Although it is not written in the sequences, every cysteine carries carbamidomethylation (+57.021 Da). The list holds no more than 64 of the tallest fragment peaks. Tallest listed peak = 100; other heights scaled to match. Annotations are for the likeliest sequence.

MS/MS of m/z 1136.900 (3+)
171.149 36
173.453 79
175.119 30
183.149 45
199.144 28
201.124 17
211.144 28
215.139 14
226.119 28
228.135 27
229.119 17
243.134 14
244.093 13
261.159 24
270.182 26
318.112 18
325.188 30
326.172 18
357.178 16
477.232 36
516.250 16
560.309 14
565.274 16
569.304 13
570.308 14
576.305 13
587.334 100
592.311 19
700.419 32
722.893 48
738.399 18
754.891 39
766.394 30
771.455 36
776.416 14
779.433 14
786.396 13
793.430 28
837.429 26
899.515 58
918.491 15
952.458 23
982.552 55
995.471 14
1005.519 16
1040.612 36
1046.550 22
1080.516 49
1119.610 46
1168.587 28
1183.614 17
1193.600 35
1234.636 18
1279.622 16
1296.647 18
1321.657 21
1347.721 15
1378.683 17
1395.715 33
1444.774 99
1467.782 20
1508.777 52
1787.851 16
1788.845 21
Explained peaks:
| m/z | ion |
|---|---|
| 175.119 | y1 +R |
| 587.334 | y5 |
| 700.419 | y6 +L |
| 771.455 | y7 +A |
| 899.515 | y8 +Q |
| 1046.550 | y9 +M(+15.99) |
| 1183.614 | y10 +H |
| 592.311 | y10^2 |
| 1508.777 | y13 +PLD |
| 754.891 | y13^2 |
| 199.144 | b2 +VV |
| 270.182 | b3 +A |
| 516.250 | b5 +MD |
| 766.394 | b7 +LH |
| 837.429 | b8 +A |
| 952.458 | b9 +D |
| 1080.516 | b10 +Q |
| 1193.600 | b11 +I |
| 1321.657 | b12 +Q |
| 1378.683 | b13 +G |
| 1787.851 | b16 +FFD |
| 570.308 | y5-NH3 |
| 982.552 | y9-CH4SO |
| 1119.610 | y10-CH4SO |
| 560.309 | y10-CH4SO^2 |
| 1234.636 | y11-CH4SO |
| 1347.721 | y12-CH4SO |
| 1444.774 | y13-CH4SO |
| 722.893 | y13-CH4SO^2 |
| 171.149 | a2 |
| 738.399 | a7 |
| 183.149 | int(IP-CO) |
| 201.124 | int(DL-CO) |
| 211.144 | int(IP) |
| 229.119 | int(DL) |
| 244.093 | int(DQ) |
| 318.112 | int(AMD) |
| 326.172 | int(DIP) |
| 357.178 | int(DQI) |
| 1788.845 | b16 iso1 |
Candidates, best first:
1) VVAMDLHADQIQGFFDIPLDHM(+15.99)QALPLMAR, near certain
PTMs: oxidation on M22
Protein match: Ribose-phosphate pyrophosphokinase (prs, Q8RHM2)
Protein's organism: Fusobacterium nucleatum

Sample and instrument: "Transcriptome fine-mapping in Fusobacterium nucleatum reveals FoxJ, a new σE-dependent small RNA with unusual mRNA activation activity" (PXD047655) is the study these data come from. The biological material was derived from Fusobacterium nucleatum subsp. nucleatum ATCC 23726. The study maps transcript 5' and 3' ends in Fusobacterium nucleatum and characterises FoxJ, a sigma E-dependent small RNA. Proteomics compared cells overexpressing FoxJ from a plasmid with empty-plasmid controls, by analysis of an excised SDS gel band and by label-free total proteome analysis. The digesting enzyme was trypsin. Spectra were acquired by HCD fragmentation; the instrument was Orbitrap Fusion.